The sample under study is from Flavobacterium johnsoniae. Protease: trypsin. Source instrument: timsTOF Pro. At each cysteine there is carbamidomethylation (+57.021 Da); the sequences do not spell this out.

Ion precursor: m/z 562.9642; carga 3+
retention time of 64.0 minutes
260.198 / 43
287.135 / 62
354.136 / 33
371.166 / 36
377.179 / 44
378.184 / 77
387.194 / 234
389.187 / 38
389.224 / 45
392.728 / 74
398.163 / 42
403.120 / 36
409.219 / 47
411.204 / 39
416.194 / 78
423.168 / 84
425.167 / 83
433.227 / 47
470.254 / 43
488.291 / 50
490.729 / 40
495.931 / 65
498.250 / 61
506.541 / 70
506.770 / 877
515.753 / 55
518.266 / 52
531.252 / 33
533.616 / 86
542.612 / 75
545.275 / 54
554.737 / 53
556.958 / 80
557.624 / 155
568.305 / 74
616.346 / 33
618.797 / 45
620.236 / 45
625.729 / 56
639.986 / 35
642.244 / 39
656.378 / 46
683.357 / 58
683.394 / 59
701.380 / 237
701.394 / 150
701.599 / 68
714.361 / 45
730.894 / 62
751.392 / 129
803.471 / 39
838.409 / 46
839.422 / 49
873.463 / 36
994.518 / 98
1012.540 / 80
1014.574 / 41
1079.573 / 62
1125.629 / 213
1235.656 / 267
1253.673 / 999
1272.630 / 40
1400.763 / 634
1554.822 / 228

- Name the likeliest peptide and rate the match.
  GGATFQIPMQIRPDR, very strong

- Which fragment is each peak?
  287.135: b4, 377.179: int(TFQ), 387.194: y3, 392.728: y6(2+), 416.194: b5-H2O, 498.250: y8-NH3(2+), 506.770: y8(2+), 556.958: p-H2O(3+), 656.378: y5, 751.392: y12(2+), 994.518: y8-H2O, 1012.540: y8, 1125.629: y9, 1235.656: y10-H2O, 1253.673: y10, 1400.763: y11, 1554.822: y13-H2O

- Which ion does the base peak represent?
  The ion at m/z 1253.673 is y10, corresponding to the last 10 residues (QIPMQIRPDR), charge 1+.

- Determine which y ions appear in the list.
  y3, y5, y6, y8, y9, y10, y11 and y12.

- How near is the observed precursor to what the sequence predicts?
  A theoretical m/z of 562.9630 puts the error at +2.1 ppm.